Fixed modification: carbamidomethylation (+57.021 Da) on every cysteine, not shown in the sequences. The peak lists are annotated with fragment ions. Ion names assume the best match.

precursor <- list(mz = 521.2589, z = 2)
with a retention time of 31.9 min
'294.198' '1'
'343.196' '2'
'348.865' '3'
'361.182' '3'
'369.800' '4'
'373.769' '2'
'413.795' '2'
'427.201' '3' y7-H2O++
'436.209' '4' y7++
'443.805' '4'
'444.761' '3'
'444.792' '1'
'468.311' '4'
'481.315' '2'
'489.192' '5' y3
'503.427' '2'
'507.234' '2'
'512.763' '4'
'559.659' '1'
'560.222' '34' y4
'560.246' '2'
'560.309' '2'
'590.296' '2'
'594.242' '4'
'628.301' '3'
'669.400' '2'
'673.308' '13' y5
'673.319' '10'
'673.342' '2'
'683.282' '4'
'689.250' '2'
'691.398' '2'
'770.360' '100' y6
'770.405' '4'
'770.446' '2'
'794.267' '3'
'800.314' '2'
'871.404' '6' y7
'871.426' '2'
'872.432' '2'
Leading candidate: GLTPLAY(+79.97)AR (99%)
Mods: phosphorylation on Y7
Formula: C44H73N12O15P
Calculated mass: 1040.5056 Da
Intensity explained: 65%
Cleavages seen: 5 of 8
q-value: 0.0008
Protein's organism: Homo sapiens
Neutral mass: 1040.503 Da

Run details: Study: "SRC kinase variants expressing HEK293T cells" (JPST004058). In terms of species, the sample is from Homo sapiens. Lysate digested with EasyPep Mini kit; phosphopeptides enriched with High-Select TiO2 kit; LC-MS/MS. Experimental condition: strain: HEK293T; material: cell lysate; extract: TiO2 phosphopeptide enrichment. The protein sample was treated with trypsin for digestion.